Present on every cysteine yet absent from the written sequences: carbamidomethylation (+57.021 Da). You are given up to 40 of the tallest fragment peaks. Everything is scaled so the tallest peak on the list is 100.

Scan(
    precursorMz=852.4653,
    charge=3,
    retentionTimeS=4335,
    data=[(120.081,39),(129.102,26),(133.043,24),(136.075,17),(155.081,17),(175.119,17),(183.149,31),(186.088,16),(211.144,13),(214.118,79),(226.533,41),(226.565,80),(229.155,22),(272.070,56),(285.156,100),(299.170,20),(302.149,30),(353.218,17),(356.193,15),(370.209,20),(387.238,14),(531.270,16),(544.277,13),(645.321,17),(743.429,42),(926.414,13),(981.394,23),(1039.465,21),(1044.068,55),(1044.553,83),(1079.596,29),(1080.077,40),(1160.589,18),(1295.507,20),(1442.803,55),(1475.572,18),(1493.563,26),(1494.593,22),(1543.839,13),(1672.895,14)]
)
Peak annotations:
y6: 743.43
y12: 1442.80
y13: 1543.84
y14: 1672.90
y18 2+: 1044.07
y19 2+: 1079.60
b2: 214.12
b3: 285.16
y1-H2O: 129.10
int(NAI): 299.17
int(PGF): 302.15
int(AIAP): 353.22
int(NAIA): 370.21
int(PGFIE): 544.28
imm F: 120.08
Possible peptides:
1. VNAIAPGFIETPMTEKLPEEIKK: 0.90
Molecular formula: C116H191N27O35S
Theoretical neutral mass: 2554.3717 Da
Share of listed intensity explained: 45%
Cleavages seen: 8 of 22
Organism: Fervidobacterium pennivorans
Order taken from the database: V1-N2, P6-I9, P12-L17, P18-K23

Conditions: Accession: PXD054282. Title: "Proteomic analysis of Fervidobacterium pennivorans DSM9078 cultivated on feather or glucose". Sample organism: Fervidobacterium pennivorans DSM 9078. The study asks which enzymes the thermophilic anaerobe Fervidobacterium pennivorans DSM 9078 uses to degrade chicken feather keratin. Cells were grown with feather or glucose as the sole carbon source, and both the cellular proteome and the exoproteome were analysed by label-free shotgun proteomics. Sample conditions: strain: DSM 9078; genome: CP003260. Enzyme: trypsin. MS instrument: Orbitrap Exploris 480.